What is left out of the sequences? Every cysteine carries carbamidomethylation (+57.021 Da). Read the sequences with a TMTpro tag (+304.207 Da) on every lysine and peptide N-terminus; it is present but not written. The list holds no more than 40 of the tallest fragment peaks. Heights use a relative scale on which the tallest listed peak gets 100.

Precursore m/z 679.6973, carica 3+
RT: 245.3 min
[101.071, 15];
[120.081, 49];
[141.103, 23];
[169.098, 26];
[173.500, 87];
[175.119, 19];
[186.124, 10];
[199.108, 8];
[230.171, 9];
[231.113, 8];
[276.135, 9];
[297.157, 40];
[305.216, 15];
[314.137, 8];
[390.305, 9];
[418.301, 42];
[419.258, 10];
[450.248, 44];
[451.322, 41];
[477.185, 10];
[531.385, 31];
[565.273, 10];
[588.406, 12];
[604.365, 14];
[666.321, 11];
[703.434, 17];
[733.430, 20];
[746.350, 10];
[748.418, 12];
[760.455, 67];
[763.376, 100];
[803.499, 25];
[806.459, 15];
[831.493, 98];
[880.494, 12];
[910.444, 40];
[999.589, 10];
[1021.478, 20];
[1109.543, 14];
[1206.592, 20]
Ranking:
1. LLGN(deam)GAPAQFPTDFQR (prob. 0.99)
PTMs: deamidation on N4
Elemental formula: C86[13C]7H142N22[15N]2O27
Monoisotopic mass: 2036.0652 Da
Precursor mass error: +2.4 ppm
Explained intensity: 76%
From protein: Microtubule-actin cross-linking factor 1, isoforms 6/7 (Macf1, Q69ZZ9)
Position in protein: 724-739
Organism: Mus musculus
Neutral mass: 2036.070 Da
Explained peaks:
175.119	y1
450.248	y3
565.273	y4
666.321	y5
763.376	y6
910.444	y7
1109.543	y9
1206.592	y10
418.301	b1
531.385	b2
588.406	b3
703.434	b4
760.455	b5
831.493	b6
999.589	b8
746.350	y6-NH3
1021.478	y8-NH3
390.305	a1
803.499	a6
141.103	AP-CO internal
169.098	AP internal
199.108	PT internal
276.135	QF internal
297.157	PAQ internal
314.137	PTD internal
101.071	Imm-Q
120.081	Imm-F
305.216	cleaved tag

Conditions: In terms of species, the sample is from Mus musculus. For digestion, trypsin was used. MS/MS on Orbitrap Fusion, fragmentation by HCD.